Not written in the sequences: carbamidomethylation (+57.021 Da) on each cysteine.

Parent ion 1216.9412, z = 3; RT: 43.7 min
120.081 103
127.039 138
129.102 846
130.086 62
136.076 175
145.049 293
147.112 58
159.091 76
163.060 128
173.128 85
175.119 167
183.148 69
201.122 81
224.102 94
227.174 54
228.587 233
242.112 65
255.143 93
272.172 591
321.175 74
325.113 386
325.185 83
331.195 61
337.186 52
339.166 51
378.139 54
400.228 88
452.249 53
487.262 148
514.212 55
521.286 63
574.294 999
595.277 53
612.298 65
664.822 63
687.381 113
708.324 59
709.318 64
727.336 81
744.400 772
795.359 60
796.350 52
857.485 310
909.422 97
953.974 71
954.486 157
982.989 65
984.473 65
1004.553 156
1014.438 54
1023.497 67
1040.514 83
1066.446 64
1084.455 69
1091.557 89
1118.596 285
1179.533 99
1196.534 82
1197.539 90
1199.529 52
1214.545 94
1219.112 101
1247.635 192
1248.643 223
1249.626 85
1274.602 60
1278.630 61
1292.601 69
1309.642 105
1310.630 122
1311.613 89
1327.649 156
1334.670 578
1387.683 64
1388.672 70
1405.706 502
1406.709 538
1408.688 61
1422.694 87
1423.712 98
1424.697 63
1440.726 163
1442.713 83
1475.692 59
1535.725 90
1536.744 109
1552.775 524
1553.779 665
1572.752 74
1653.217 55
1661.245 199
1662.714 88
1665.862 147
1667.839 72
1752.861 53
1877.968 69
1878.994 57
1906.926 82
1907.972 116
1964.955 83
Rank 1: EGTPLNNSNSSLLLMNGPGSLFASENFLGISSQPR (prob. 0.99)
Mods: none; Calculated monoisotopic mass: 3647.7890 Da; Precursor error: +3.5 ppm; Explained intensity: 60%; Cleavages seen: 19 of 34; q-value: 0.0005; Organism: Homo sapiens; Neutral mass: 3647.802 Da
Marked peaks: 175.119 y1; 272.172 y2; 400.228 y3; 487.262 y4; 574.294 y5; 687.381 y6; 744.400 y7; 857.485 y8; 1004.553 y9; 1118.596 y10; 1247.635 y11; 1334.670 y12; 1405.706 y13; 1552.775 y14; 1665.862 y15; 612.298 b6; 1014.438 b10; 1327.649 b13; 1440.726 b14; 255.143 y2-NH3; 1387.683 y13-H2O; 1388.672 y13-NH3; 595.277 b6-NH3; 708.324 b7-H2O; 709.318 b7-NH3; 795.359 b8-H2O; 796.350 b8-NH3; 1084.455 b11-NH3; 1197.539 b12-NH3; 1309.642 b13-H2O; 1310.630 b13-NH3; 1423.712 b14-NH3; 173.128 internal SL-CO; 201.122 internal SL; 224.102 internal PGS-H2O; 227.174 internal LL; 242.112 internal PGS; 325.185 internal PLN; 120.081 imm(F); 1248.643 y11 M+1; 1406.709 y13 M+1; 1553.779 y14 M+1

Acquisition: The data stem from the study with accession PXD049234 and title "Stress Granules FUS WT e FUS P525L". Sample origin: Homo sapiens. The study characterises the protein content of stress granules in a neural human cell model carrying wild-type FUS or the ALS-linked FUS P525L mutant. Stress granules induced by arsenite were immunoprecipitated through GFP-tagged G3BP1, with beads-only controls, in triplicate. The sample: material: stress granule immunoprecipitate; genotype: FUS wild type; treatment: anti-GFP pull-down (GFP-G3BP1); stress: sodium arsenite 0.5 mM. Proteolytic enzyme: trypsin. MS instrument: Orbitrap Exploris 480 | fragmentation: HCD.